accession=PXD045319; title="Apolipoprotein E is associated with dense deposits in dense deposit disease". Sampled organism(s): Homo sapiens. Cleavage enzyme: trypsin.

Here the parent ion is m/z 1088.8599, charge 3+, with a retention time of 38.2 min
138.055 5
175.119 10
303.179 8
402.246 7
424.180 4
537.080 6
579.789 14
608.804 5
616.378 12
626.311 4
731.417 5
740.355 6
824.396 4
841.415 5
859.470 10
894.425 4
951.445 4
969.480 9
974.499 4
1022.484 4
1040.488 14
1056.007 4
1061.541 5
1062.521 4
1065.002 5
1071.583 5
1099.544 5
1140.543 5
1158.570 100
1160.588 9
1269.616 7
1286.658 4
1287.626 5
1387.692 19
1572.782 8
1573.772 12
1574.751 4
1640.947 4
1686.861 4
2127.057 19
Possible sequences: {"ISNSATYSGSVAPANSALGQ[Deamidated]TQPSDQDTLVQR": "uncertain, 50%", "ISNSATYSGSVAPAN[Deamidated]SALGQTQPSDQDTLVQR": "outside chance, 35%", "other": "outside chance, 15%"}
Measured neutral mass: 3263.558 Da
Assigned peaks (best match):
175.119	y1
303.179	y2
402.246	y3
616.378	y5
731.417	y6
859.470	y7
974.499	y8
1061.541	y9
1158.570	y10
579.789	y10^2
1286.658	y11
1387.692	y12
1573.772	y14
1686.861	y15
2127.057	y20
1099.544	y21^2
824.396	b8
1140.543	y10-H2O
1269.616	y11-NH3